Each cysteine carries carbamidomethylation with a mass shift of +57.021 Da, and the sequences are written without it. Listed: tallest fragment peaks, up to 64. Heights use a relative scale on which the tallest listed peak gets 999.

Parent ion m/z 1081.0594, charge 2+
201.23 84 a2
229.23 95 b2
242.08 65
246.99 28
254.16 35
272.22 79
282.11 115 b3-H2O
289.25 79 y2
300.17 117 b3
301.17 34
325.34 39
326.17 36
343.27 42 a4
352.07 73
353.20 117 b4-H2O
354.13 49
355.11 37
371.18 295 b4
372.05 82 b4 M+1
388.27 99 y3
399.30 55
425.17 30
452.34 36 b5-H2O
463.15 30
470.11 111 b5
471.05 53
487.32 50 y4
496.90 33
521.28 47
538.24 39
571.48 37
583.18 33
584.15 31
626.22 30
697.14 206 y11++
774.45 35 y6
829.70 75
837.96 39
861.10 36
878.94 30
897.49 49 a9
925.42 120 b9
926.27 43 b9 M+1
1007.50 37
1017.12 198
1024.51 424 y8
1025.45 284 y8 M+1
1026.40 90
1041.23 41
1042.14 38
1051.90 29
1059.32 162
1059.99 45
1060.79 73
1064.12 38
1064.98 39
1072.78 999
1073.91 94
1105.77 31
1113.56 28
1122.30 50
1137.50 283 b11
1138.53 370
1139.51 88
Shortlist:
  EVAAVLGERPDYSWTVVNR (confidence 0.99)
Monoisotopic mass: 2160.0964 Da
Matched intensity: 44%
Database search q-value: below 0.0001

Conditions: Sample: Bacillus subtilis subsp. subtilis NCIB 3610 = ATCC 6051 = DSM 10. Recorded for this sample: strain: NCIB 3610; material: pellicle biofilm cells; time: 28 h. The digesting enzyme was trypsin. The technique used to fragment the peptides was HCD. Expect fragment mass errors of up to 0.5 m/z.